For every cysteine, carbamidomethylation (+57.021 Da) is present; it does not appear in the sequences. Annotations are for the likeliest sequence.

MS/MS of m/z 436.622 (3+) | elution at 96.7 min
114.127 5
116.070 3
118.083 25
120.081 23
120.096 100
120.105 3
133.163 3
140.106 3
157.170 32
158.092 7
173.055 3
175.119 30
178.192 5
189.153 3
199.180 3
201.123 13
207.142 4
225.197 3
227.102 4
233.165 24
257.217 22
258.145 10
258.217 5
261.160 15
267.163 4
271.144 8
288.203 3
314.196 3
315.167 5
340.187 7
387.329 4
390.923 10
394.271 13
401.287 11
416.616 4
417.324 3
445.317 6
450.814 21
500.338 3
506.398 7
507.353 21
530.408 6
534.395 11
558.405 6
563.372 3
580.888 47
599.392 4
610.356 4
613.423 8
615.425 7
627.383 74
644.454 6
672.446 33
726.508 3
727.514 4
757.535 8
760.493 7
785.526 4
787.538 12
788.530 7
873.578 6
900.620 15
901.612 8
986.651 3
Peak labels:
m/z 175.119: y1
m/z 288.203: y2
m/z 401.287: y3
m/z 627.383: y5
m/z 314.196: y5^2+
m/z 787.538: y6
m/z 394.271: y6^2+
m/z 900.620: y7
m/z 450.814: y7^2+
m/z 507.353: y8^2+
m/z 580.888: y9^2+
m/z 158.092: y1-NH3
m/z 610.356: y5-NH3
m/z 120.096: a1
m/z 267.163: a2
m/z 227.102: internal-PE
m/z 233.165: internal-FL-CO
m/z 261.160: internal-FL
m/z 340.187: internal-PEL
m/z 387.329: internal-LLK(+32.06)
m/z 500.338: internal-LK(+32.06)PE
m/z 534.395: internal-FLLK(+32.06)
m/z 120.081: F immonium
Shortlist:
#1 (+32.06)-DFLLK(+32.06)PELLR | probable
Molecular formula: C63H98[2H]8N14O15; Monoisotopic mass: 1306.8464 Da; Backbone bonds with an ion: 8 of 9; Observed mass: 1306.844 Da

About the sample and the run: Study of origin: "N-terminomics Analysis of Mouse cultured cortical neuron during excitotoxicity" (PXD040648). Organism: Mus musculus. Recorded for this sample: strain: C57BL/6; material: primary cortical neurons (embryonic, 7 days in vitro); medium: neurobasal medium with B27; extract: N-terminal peptide enrichment (TAILS); fraction: fraction 2. Peptides were produced with trypsin as the protease. The mass spectrometer used was LTQ Orbitrap, with HCD as the fragmentation method.